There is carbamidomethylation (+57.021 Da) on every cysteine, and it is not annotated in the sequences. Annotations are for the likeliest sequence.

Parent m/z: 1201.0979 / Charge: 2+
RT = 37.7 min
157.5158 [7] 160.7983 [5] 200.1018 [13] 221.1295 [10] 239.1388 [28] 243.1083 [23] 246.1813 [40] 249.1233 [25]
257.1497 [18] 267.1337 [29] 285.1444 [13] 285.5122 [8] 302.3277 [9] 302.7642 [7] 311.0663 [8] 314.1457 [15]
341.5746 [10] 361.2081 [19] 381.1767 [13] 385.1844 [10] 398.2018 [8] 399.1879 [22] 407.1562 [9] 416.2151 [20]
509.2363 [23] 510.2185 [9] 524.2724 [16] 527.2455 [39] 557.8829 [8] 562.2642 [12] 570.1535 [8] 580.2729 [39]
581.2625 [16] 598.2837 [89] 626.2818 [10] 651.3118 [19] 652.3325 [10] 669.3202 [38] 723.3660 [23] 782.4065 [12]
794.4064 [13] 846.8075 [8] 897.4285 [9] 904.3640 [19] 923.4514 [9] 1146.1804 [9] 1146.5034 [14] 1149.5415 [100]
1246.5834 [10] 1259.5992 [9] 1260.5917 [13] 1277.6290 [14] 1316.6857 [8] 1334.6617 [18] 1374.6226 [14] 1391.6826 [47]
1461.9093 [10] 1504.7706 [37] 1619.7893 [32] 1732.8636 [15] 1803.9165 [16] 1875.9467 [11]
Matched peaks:
ion	m/z
y2	246.1813
y3	361.2081
y4	524.2724
y5	652.3325
y6	723.3660
y7	794.4064
y8	923.4514
y10	1149.5415
y11	1277.6290
y12	1334.6617
y13	1391.6826
y14	1504.7706
y15	1619.7893
y16	1732.8636
y17	1803.9165
b2	285.1444
b3	399.1879
b4	527.2455
b5	598.2837
b6	669.3202
b7	782.4065
b8	897.4285
b2-H2O	267.1337
b3-H2O	381.1767
b4-H2O	509.2363
b4-NH3	510.2185
b5-H2O	580.2729
b5-NH3	581.2625
b6-H2O	651.3118
a2	257.1497
int. QA	200.1018
int. NQ	243.1083
int. NQA	314.1457
int. NQAA	385.1844
int. QYD	407.1562
int. PEEAAQ	626.2818
Candidate: [Acetyl]-ELNQAAIDLGGKPEEAAQYDVK
Probability: 85%
Close rivals: something unlisted (prob. 15%)
Modified residues: acetylation on the N-terminus | Formula: C104H165N27O38 | Calculated mass: 2400.1809 Da | Precursor mass error: +0.2 ppm | Share of listed intensity explained: 75% | Backbone bonds with an ion: 18 of 21 | Taxon: Flavobacterium johnsoniae

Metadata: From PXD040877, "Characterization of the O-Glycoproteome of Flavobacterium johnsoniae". Origin (species): Flavobacterium johnsoniae UW101. Experimental condition: strain: UW101; extract: SDS-PAGE gel bands, trypsin digest. Digestion protease: trypsin. Instrument used: Orbitrap Fusion Lumos.